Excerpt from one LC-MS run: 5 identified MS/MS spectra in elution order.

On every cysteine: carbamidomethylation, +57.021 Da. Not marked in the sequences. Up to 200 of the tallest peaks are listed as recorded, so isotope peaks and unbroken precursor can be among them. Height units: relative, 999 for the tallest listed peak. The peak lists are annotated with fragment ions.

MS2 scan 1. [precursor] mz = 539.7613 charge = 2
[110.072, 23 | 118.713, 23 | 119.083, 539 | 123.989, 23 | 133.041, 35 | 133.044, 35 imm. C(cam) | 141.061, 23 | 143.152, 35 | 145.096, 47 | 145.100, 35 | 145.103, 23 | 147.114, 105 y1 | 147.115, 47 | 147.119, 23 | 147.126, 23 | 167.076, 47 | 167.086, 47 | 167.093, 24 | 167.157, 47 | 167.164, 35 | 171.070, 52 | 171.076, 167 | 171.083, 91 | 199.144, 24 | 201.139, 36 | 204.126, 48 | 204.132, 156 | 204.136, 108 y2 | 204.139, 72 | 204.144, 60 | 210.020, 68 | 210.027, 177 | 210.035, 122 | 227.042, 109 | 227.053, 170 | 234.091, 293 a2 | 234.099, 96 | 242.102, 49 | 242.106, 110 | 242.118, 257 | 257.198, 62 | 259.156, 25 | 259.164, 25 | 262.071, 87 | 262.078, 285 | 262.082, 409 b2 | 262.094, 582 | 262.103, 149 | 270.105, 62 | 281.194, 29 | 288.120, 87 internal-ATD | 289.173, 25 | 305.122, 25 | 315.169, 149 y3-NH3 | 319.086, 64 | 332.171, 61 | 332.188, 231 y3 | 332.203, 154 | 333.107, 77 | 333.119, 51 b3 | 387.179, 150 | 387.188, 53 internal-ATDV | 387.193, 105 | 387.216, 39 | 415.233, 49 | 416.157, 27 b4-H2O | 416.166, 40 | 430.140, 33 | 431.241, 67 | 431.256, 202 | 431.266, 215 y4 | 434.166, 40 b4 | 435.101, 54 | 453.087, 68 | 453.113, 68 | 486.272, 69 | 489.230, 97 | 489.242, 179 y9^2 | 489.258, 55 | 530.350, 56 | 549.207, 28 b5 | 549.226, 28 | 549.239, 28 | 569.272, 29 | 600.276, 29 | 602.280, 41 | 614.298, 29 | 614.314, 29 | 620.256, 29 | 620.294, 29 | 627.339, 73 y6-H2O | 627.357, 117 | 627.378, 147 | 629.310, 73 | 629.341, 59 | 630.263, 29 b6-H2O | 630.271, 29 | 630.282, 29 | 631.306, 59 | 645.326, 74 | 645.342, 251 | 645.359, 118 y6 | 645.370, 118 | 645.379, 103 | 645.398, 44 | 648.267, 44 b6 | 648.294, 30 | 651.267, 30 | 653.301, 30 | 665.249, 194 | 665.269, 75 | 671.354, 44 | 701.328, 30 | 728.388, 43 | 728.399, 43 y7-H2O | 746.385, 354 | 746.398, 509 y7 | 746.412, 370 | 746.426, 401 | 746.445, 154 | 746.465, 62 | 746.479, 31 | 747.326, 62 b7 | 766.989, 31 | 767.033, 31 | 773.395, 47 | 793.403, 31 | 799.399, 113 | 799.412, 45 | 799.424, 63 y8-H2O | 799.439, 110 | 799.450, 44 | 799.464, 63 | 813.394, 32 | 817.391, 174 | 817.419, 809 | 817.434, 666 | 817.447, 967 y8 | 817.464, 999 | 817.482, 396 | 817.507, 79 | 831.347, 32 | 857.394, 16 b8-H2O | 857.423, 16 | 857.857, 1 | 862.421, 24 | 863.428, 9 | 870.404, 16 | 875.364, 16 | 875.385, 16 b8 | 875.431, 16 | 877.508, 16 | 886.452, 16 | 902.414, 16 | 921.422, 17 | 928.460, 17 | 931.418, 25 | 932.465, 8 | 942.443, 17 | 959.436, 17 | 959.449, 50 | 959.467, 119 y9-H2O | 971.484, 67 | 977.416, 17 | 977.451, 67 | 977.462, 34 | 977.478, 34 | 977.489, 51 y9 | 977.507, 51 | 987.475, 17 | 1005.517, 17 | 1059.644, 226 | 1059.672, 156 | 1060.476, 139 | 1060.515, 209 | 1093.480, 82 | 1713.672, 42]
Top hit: TCATDVVQGK
Posterior probability: 99%
Not ruled out: none
Modified residues: only the fixed ones; Error: -4.1 ppm; Bond coverage: 9 of 9; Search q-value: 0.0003; Stretches of unproven order: none

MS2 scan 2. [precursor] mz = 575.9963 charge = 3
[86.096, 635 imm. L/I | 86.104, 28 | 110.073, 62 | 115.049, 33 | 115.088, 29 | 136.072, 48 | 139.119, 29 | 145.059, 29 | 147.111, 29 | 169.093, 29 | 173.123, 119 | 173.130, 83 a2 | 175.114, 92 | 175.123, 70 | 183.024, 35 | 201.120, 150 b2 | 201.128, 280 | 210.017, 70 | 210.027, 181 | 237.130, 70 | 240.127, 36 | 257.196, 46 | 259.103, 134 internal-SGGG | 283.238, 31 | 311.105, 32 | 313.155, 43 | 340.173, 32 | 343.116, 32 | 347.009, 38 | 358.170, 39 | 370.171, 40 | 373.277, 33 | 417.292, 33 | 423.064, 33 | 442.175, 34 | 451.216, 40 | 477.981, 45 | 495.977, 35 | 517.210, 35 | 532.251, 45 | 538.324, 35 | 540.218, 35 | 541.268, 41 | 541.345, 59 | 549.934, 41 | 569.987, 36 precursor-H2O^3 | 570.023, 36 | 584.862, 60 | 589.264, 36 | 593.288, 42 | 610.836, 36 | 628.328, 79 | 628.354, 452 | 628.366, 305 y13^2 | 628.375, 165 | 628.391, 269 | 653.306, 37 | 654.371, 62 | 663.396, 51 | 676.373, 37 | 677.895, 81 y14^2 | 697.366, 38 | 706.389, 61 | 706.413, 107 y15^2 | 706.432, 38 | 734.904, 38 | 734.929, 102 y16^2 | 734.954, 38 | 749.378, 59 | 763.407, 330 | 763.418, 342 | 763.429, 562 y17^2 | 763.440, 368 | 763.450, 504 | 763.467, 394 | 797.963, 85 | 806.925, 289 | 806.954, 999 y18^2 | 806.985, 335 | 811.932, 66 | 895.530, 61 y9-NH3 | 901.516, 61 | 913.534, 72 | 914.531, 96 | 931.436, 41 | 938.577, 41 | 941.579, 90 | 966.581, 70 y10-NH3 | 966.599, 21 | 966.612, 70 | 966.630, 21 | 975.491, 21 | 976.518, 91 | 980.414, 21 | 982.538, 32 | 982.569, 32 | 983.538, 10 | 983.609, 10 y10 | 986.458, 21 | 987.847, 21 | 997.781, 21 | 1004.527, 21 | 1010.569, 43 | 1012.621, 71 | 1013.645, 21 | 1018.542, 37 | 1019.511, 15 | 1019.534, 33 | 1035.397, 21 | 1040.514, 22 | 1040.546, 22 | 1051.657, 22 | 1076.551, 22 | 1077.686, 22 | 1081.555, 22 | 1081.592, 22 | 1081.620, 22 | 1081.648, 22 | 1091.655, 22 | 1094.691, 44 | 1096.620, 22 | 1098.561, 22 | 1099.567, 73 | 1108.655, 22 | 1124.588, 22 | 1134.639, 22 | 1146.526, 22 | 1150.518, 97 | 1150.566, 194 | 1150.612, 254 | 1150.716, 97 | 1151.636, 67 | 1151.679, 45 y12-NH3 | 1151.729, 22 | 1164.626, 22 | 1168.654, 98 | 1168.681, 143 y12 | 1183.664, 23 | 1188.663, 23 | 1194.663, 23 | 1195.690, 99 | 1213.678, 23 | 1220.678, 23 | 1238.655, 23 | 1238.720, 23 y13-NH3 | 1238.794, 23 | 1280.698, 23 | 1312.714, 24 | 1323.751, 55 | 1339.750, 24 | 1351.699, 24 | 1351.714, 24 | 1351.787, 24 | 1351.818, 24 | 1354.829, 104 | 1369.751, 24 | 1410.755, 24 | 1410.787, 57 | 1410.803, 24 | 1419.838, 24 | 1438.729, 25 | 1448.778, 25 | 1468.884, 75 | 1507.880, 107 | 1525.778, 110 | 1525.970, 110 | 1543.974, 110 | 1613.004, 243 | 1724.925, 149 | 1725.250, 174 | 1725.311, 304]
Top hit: ISGGGVSGQAGALRLGVAR
Posterior probability: 90%
Not ruled out: none
Modified residues: none; Error: +1.5 ppm; Bond coverage: 8 of 18; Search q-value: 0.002; Species: Streptomyces globisporus; Stretches of unproven order: G8-Q9, A10-R19

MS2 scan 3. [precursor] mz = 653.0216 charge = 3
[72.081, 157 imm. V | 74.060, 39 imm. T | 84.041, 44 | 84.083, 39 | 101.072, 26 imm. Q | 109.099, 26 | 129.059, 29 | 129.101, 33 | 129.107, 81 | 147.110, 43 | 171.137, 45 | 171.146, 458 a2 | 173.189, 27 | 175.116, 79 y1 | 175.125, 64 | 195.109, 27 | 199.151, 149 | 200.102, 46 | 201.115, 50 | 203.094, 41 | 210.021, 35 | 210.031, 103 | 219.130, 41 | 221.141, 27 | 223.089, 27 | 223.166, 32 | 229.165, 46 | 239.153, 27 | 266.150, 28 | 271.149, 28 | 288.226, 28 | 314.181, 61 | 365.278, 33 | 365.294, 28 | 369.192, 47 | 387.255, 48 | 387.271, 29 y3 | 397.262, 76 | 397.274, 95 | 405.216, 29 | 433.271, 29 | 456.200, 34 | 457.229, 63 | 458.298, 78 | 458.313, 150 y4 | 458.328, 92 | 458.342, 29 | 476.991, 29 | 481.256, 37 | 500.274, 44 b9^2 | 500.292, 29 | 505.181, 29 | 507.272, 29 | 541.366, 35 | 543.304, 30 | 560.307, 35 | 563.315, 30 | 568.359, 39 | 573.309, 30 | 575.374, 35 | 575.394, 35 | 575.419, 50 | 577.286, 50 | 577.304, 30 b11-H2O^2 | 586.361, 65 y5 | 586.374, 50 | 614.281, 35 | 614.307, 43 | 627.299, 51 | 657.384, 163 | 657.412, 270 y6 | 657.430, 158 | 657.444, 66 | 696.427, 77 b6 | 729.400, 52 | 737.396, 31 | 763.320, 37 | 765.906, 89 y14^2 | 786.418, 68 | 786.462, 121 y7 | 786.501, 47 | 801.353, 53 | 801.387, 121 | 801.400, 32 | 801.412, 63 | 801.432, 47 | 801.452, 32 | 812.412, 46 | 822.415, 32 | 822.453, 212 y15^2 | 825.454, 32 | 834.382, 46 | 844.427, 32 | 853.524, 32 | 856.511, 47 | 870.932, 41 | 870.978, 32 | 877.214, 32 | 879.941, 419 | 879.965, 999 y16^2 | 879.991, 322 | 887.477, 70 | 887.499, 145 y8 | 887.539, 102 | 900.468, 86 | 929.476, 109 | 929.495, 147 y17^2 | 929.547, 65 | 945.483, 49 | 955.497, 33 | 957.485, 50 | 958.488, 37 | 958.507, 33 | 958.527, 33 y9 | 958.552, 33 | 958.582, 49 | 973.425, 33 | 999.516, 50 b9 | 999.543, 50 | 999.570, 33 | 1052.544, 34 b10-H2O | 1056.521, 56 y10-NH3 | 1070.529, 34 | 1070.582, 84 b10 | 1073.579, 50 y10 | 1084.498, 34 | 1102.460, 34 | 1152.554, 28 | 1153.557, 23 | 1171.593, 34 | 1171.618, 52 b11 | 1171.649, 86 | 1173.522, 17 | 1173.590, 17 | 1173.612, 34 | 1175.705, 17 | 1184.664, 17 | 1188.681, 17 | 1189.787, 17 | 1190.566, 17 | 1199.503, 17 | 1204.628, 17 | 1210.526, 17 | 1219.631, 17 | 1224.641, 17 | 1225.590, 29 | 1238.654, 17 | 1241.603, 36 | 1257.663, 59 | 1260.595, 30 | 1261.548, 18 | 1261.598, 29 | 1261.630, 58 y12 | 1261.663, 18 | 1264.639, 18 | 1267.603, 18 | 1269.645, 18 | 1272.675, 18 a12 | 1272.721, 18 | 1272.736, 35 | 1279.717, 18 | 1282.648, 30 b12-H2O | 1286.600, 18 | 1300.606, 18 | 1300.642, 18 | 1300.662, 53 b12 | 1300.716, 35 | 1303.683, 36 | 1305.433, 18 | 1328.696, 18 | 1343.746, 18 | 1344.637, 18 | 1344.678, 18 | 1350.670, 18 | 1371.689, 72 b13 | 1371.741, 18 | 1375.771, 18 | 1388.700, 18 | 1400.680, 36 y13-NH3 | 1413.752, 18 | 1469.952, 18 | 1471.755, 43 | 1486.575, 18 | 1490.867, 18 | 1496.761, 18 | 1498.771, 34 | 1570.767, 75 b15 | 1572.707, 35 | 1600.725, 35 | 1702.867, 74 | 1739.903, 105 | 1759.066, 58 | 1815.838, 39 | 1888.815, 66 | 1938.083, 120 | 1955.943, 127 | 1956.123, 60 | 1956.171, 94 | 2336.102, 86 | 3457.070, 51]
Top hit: VVDLIRGMDATEAQAVLR
Posterior probability: 99%
Not ruled out: none
Modified residues: none; Error: -1.7 ppm; Bond coverage: 14 of 17; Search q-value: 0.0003; Species: Streptomyces globisporus; Stretches of unproven order: I5-R6, G7-M8, V16-L17

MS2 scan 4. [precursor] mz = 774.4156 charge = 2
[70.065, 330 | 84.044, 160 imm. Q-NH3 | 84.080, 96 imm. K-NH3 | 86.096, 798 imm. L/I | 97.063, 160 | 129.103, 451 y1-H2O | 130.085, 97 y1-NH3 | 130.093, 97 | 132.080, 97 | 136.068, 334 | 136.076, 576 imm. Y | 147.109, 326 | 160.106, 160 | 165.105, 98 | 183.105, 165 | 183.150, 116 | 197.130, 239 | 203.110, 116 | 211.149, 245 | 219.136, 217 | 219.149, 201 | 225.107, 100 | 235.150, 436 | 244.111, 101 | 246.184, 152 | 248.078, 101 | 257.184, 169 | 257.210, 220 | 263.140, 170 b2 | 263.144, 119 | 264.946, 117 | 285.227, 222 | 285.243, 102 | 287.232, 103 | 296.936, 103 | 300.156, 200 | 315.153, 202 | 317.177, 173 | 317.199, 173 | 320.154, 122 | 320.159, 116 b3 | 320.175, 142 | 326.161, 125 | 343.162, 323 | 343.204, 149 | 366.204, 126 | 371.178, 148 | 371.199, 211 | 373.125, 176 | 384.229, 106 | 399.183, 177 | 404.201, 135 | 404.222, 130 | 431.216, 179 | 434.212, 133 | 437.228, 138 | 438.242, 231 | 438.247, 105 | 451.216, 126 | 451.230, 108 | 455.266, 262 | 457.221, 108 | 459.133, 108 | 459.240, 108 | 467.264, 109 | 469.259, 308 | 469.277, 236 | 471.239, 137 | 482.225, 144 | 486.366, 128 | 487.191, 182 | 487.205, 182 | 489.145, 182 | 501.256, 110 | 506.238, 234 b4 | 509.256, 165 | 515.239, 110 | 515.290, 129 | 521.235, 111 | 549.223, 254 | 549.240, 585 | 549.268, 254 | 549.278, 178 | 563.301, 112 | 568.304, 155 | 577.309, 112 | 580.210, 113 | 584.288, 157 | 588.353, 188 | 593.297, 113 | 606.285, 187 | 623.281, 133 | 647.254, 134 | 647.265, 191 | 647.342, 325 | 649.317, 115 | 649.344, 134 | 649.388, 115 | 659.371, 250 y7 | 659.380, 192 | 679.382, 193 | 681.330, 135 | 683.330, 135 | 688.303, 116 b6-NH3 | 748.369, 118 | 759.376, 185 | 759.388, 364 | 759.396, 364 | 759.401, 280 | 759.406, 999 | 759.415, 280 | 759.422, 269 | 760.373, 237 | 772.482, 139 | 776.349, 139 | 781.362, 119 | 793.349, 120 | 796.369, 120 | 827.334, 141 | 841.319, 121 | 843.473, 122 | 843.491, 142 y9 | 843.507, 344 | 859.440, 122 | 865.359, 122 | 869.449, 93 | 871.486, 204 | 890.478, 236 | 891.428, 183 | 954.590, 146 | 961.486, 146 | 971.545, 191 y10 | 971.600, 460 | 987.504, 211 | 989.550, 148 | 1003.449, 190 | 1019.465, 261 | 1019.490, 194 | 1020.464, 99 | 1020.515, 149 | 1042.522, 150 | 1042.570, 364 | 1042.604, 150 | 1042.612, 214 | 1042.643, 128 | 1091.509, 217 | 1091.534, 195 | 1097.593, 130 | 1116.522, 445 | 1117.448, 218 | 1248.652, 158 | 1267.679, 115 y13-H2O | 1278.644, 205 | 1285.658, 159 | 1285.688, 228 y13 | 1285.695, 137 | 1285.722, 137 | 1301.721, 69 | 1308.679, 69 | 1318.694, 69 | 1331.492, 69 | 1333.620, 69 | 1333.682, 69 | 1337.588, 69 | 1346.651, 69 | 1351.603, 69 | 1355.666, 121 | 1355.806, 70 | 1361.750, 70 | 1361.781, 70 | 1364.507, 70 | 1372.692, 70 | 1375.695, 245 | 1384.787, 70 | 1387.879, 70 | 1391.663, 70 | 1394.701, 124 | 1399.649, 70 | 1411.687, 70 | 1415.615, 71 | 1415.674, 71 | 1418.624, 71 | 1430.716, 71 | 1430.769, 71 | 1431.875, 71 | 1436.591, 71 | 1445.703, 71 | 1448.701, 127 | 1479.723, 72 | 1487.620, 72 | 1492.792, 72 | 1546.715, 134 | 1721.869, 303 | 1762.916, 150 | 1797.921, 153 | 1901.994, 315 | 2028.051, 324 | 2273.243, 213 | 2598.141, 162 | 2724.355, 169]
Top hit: YVGWAQALAALDAAK
Posterior probability: 90%
Not ruled out: none
Modified residues: none; Error: +1.5 ppm; Bond coverage: 6 of 14; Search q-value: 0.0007; Stretches of unproven order: Y1-V2, A7-L8, A9-K15

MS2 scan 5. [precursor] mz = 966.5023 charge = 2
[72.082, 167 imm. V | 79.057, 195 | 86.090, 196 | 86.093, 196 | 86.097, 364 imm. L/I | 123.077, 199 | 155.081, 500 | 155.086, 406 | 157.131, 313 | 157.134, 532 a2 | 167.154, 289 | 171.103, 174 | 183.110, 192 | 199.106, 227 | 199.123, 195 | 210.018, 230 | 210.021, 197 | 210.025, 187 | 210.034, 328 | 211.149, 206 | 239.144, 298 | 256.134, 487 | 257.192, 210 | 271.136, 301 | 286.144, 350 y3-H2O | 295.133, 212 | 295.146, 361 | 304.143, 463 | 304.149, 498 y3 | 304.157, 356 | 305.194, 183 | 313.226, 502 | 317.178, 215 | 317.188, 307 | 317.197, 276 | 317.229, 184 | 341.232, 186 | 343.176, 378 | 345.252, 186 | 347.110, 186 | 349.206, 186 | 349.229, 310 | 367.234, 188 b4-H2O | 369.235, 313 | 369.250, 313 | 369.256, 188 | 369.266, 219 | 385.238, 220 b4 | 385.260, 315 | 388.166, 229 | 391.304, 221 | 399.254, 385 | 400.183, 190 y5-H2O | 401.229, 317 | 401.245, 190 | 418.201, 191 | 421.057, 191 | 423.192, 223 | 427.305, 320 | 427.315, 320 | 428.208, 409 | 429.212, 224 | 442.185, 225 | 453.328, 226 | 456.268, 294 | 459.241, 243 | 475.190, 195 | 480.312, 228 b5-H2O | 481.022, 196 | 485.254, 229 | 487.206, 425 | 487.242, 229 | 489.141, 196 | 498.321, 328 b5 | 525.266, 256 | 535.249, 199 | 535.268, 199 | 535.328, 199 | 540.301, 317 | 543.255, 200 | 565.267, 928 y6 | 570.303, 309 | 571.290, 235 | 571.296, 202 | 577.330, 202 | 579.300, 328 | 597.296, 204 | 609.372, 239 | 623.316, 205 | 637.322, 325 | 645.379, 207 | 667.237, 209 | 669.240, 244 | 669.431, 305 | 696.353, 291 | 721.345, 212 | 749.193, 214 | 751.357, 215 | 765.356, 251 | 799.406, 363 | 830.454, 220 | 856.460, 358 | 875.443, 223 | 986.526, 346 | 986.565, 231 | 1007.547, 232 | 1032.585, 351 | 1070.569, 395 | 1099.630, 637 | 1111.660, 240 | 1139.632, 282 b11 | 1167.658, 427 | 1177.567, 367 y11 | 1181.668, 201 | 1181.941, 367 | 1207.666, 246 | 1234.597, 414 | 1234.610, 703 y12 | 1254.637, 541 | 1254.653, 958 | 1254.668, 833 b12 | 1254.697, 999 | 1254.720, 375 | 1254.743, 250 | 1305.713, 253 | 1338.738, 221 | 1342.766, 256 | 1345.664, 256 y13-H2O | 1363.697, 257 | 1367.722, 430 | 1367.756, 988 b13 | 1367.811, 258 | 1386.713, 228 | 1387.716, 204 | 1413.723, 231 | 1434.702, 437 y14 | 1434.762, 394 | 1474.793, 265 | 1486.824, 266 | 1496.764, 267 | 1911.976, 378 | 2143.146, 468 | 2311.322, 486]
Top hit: AIVTLAEGDRIDIFGGPTS
Posterior probability: 90%
Not ruled out: none
Modified residues: none; Error: -5.2 ppm; Bond coverage: 8 of 18; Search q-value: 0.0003; Species: Streptomyces globisporus; Stretches of unproven order: A1-T4, A6-E7, D9-I11, F14-G16, P17-S19

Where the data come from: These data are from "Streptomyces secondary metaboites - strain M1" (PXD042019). The sample originates from Streptomyces globisporus. Conditions of this sample: strain: M1 (rhizosphere isolate); material: mycelium (intracellular proteins); time: 3 days; extract: tryptic/Lys-C peptides of TCA-precipitated protein. The protease here was trypsin. The measurements were made on TripleTOF 5600.